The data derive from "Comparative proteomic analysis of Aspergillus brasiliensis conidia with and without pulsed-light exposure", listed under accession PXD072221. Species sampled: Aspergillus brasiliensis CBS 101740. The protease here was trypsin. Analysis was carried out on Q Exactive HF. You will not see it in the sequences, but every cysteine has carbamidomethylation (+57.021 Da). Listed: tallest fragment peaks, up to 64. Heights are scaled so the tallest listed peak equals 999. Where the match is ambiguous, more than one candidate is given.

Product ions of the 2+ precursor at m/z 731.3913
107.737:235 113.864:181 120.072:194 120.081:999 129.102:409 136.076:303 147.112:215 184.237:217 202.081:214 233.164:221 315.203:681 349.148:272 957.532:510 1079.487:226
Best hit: NSFGVWEITLPAK (good, 90%)
Error: +1.1 ppm | Share of listed intensity explained: 68% | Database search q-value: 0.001 | Organism: Aspergillus brasiliensis | Residues the ladder does not order: N1-S2, G4-V5, W6-L10, P11-A12
Ions assigned:
147.112  y1
315.203  y3
957.532  y8
202.081  b2
349.148  b3
129.102  y1-H2O
120.081  F immonium